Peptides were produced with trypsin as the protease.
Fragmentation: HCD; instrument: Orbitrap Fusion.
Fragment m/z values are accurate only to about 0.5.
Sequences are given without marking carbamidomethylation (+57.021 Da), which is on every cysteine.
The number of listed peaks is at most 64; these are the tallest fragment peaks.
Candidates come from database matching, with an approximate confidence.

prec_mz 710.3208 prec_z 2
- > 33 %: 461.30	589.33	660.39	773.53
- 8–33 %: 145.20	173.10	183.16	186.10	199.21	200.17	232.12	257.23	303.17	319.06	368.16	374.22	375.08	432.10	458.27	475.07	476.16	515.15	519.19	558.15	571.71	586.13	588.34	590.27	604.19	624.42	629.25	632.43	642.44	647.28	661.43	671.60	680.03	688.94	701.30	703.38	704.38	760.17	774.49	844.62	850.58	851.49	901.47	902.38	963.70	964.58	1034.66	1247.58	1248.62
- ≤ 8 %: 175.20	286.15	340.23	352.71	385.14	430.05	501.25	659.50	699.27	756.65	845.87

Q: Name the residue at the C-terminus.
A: R (arginine).

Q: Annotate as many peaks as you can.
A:
  175.20 y_1 +R
  461.30 y_5
  1247.58 y_13
  624.42 y_13 2+
  173.10 b_1 +(carb)-E
  432.10 b_4 +DSG
  145.20 a_1
  701.30 precursor-H2O 2+

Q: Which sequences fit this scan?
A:
1. (carb)-EDSGITTPDAAGSR: 90%

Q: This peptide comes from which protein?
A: LEPR-XLL domain-containing protein (KEC54_13515, A0AAX3WLL8), residues 10131 to 10144; number of other genes with the same peptide: 1.